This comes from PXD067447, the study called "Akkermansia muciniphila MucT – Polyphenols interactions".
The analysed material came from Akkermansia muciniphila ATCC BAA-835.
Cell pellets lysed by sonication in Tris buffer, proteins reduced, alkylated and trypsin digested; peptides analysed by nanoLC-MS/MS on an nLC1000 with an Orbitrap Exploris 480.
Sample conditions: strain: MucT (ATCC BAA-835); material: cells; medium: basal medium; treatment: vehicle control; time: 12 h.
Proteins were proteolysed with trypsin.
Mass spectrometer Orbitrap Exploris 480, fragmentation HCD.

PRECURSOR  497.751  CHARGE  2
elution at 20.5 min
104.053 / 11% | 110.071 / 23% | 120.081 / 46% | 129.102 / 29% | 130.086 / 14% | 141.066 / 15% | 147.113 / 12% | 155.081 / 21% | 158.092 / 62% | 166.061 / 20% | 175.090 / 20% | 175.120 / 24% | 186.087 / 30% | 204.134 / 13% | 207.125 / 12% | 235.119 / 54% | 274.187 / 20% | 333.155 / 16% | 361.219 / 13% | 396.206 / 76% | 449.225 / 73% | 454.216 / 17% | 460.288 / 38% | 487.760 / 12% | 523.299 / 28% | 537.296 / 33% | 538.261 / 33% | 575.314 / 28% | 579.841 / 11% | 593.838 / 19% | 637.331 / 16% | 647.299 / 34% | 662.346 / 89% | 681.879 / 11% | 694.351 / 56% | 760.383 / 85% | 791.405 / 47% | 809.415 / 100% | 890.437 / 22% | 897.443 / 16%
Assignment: NAFSDVSVR (prob. 99%)
Share of listed intensity explained: 45%; Bond coverage: 7 of 8; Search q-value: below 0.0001; Neutral mass: 993.487 Da; Residues whose order the peaks leave open: N1-A2
Labelled peaks: {"imm(F)": 120.081, "a(2)": 158.092, "y(1)": 175.120, "b(2)": 186.087, "y(2)": 274.187, "b(3)": 333.155, "y(3)": 361.219, "y(7)-H2O^2": 396.206, "y(4)": 460.288, "y(5)": 575.314, "y(6)": 662.346, "y(7)-H2O": 791.405, "y(7)": 809.415}